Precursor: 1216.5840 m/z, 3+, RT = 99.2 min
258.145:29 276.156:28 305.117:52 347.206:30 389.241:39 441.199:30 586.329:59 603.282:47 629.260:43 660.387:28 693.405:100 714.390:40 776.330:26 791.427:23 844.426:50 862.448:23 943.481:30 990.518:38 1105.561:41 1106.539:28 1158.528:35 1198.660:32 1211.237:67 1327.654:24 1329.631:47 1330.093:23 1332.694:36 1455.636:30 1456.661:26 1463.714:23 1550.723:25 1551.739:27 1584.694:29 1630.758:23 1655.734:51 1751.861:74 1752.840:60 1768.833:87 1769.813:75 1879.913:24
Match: [Gln->pyro-Glu]-QLTDMGFPREPAEEALKSNSMNLDQAMSALLEK - very high
Modifications: cyclisation to pyroglutamate on the N-terminus | Precursor mass error: -0.4 ppm | Backbone bonds with an ion: 17 of 32 | Protein: Trinucleotide repeat-containing gene 6C protein (Tnrc6c, Q3UHC0) | Taxon: Mus musculus | Measured neutral mass: 3646.730 Da
Peaks accounted for:
258.145 29 y_2-H2O+
276.156 28 y_2+
305.117 52 unknown
347.206 30 unknown
389.241 39 y_3+
441.199 30 b_4+
586.329 59 unknown
603.282 47 unknown
629.260 43 b_6+
660.387 28 y_6+
693.405 100 unknown
714.390 40 unknown
776.330 26 b_7+
791.427 23 y_7+
844.426 50 unknown
862.448 23 unknown
943.481 30 unknown
990.518 38 y_9+
1105.561 41 y_10+
1106.539 28 unknown
1158.528 35 b_10+
1198.660 32 unknown
1211.237 67 unknown
1327.654 24 unknown
1329.631 47 b_24++
1330.093 23 unknown
1332.694 36 y_12+
1455.636 30 b_13+
1456.661 26 unknown
1463.714 23 y_13+
1550.723 25 unknown
1551.739 27 unknown
1584.694 29 b_14+
1630.758 23 unknown
1655.734 51 b_15+
1751.861 74 y_16+
1752.840 60 unknown
1768.833 87 b_16+
1769.813 75 unknown
1879.913 24 y_17+

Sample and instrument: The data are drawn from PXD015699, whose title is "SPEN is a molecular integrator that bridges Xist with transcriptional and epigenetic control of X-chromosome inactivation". Sample: Mus musculus. Recorded for this sample: material: nuclear extract; extract: GFP-trap immunoprecipitate. Proteolysis was carried out with trypsin. Setup: Q Exactive HF-X, HCD.